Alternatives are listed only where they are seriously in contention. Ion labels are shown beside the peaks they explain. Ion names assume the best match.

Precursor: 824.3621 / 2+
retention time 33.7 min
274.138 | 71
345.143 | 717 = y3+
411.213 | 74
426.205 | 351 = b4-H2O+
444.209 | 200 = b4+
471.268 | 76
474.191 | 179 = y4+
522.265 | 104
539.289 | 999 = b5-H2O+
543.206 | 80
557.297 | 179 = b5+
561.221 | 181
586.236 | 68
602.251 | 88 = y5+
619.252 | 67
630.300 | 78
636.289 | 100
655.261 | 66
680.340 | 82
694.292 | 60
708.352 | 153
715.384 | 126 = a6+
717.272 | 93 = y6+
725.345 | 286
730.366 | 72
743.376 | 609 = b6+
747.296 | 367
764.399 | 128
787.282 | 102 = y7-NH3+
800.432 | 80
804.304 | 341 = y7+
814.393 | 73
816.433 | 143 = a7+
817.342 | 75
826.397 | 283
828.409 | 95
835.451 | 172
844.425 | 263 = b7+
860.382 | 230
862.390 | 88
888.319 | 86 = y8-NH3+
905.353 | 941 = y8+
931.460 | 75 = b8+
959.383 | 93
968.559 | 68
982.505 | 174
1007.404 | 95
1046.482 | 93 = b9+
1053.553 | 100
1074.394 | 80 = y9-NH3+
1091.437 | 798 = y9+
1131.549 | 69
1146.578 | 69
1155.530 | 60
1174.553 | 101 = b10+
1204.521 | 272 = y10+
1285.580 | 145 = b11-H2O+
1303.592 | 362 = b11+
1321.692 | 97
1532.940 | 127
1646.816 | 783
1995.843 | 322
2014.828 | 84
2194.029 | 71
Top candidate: DNLTLWTSDQEPDN, 99%
Mods: none
Molecular formula: C69H102N18O29
Theoretical neutral mass: 1646.7060 Da
Matched intensity: 58%
Measured neutral mass: 1646.710 Da
Order not shown by the fragments: D1-T4, P12-N14

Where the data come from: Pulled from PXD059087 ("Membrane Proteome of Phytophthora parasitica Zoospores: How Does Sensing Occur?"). Origin (species): Phytophthora nicotianae. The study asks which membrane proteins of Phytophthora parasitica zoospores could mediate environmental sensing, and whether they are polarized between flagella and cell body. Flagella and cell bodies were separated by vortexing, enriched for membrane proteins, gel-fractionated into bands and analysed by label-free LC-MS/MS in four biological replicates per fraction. Sample conditions: material: zoospore flagella membrane fraction; time: zoospore stage; medium: V8 liquid medium, then 2% water agar for 7 days, zoospores released in water; extract: membrane-enriched (Mem-PER), SDS-PAGE gel band in-gel tryptic digest. Proteins were cut into peptides with trypsin. The measurements were made on timsTOF Pro.